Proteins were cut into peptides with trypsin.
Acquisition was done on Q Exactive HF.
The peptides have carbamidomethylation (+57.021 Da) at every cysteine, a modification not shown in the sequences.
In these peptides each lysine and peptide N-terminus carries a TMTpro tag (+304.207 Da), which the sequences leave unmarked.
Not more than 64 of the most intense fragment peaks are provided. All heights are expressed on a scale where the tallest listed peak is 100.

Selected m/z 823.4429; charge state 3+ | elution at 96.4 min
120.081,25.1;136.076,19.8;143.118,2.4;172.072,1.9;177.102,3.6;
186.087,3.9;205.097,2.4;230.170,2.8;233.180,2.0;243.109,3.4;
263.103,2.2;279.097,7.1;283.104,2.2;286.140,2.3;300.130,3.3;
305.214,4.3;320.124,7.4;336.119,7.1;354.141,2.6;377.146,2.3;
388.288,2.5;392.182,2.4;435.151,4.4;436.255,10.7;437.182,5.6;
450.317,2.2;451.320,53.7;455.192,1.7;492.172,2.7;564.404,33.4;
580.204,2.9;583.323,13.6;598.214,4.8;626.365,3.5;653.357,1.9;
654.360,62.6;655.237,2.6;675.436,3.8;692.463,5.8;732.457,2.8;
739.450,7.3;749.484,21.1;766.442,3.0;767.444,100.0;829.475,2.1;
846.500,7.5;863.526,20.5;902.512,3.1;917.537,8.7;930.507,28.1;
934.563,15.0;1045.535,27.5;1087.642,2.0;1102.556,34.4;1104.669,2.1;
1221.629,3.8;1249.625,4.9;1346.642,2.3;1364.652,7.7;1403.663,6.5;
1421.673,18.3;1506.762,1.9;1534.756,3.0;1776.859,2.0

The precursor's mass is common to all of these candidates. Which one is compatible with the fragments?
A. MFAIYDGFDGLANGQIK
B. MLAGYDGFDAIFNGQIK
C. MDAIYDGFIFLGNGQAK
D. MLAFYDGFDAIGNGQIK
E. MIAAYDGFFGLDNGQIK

Option A. Ion types: b and y; matched: 19 for A, 7 for B, 3 for C, 14 for D and 7 for E.

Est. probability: 0.99
Marked peaks: imm. F at 120.081, imm. Y at 136.076, NG internal at 172.072, GF-CO internal at 177.102, AN internal at 186.087, GF internal at 205.097, ANG internal at 243.109, FD internal at 263.103, YD internal at 279.097, DGL internal at 286.140, NGQ internal at 300.130, intact tag at 305.214, DGF internal at 320.124, YDG internal at 336.119, GFDG internal at 377.146, IYD internal at 392.182, DGFD internal at 435.151, b1+ at 436.255, y1+ at 451.320, y2+ at 564.404, b2+ at 583.323, a3+ at 626.365, b3+ at 654.360, y3-NH3+ at 675.436, y3+ at 692.463, y4-NH3+ at 732.457, a4+ at 739.450, y4+ at 749.484, b4+ at 767.444, y5-NH3+ at 846.500, y5+ at 863.526, a5+ at 902.512, y6-NH3+ at 917.537, b5+ at 930.507, y6+ at 934.563, b6+ at 1045.535, y8-NH3+ at 1087.642, b7+ at 1102.556, y8+ at 1104.669, a8+ at 1221.629, b8+ at 1249.625, b9-H2O+ at 1346.642, b9+ at 1364.652, b10-H2O+ at 1403.663, b10+ at 1421.673, a11+ at 1506.762, b11+ at 1534.756, b14+ at 1776.859